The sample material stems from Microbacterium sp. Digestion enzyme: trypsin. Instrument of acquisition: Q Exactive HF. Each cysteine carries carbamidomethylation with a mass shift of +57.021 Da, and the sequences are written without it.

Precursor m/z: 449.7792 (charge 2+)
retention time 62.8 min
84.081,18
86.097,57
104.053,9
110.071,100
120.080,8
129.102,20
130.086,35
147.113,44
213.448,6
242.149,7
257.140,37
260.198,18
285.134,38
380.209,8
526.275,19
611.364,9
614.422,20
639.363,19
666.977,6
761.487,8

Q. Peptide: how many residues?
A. 8 residues long.

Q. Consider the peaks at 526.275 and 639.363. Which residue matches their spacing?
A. The residue mass of leucine or isoleucine (L/I) is 113.084, which matches the gap of 113.088.

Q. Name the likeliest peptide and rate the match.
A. HFIAGLLK [99%]

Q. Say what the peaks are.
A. 84.081 = immonium K-NH3, 86.097 = immonium L/I, 110.071 = immonium H, 120.080 = immonium F, 129.102 = y1-H2O, 130.086 = y1-NH3, 147.113 = y1, 242.149 = internal IAG, 257.140 = a2, 260.198 = y2, 285.134 = b2, 380.209 = b3-H2O, 526.275 = b5, 611.364 = a6, 614.422 = y6, 639.363 = b6, 761.487 = y7

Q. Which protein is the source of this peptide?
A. Type I glutamate--ammonia ligase (glnA, A0ACD4BAU1, Microbacterium maritypicum), residues 271 to 278.

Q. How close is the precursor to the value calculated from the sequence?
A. The calculated m/z comes out at 449.7791, for an error of +0.2 ppm.

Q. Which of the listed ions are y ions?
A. y1, y2, y6 and y7.